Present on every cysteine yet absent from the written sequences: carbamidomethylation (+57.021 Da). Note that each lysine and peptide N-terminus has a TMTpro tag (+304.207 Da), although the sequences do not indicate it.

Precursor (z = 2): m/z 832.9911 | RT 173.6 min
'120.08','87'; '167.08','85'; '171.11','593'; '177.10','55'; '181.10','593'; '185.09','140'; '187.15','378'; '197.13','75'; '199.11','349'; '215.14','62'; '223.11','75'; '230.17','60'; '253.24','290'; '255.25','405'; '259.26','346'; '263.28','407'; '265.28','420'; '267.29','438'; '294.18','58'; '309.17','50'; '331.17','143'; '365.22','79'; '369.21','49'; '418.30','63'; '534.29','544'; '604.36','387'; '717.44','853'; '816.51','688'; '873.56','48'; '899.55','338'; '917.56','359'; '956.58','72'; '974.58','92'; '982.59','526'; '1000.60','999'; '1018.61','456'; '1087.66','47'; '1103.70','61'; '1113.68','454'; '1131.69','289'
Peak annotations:
m/z 223.11: y2 +GF
m/z 534.29: y5 +PTI
m/z 418.30: b1 +L
m/z 604.36: b3 +GE
m/z 717.44: b4 +I
m/z 816.51: b5 +V
m/z 917.56: b6 +T
m/z 1018.61: b7 +T
m/z 1131.69: b8 +I
m/z 899.55: b6-H2O
m/z 1000.60: b7-H2O
m/z 1113.68: b8-H2O
m/z 1103.70: a8
m/z 171.11: int IG
m/z 181.10: int PT-H2O
m/z 187.15: int TI-CO
m/z 197.13: int TI-H2O
m/z 199.11: int PT
m/z 215.14: int TI
m/z 369.21: int PTIG
m/z 120.08: immonium F
Proposed peptide: LGEIVTTIPTIGF
ID confidence: 99%
Other candidates: nothing close
Elemental formula: C72[13C]7H130N14[15N]2O22
Calculated monoisotopic mass: 1663.9721 Da
Mass error: -2.7 ppm
Backbone bonds with an ion: 8 of 12
Measured neutral mass: 1663.968 Da
Cleavage: one end was not made by the enzyme

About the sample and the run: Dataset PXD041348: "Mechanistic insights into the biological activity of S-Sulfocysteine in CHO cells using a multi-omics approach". Sample organism: Cricetulus griseus. Sample conditions: run type: fraction series; strain: CHO-K1 GS; material: cells; extract: tryptic peptides, high pH reversed-phase fraction; fraction: fraction 3. Digest: trypsin. Instrument = timsTOF Pro.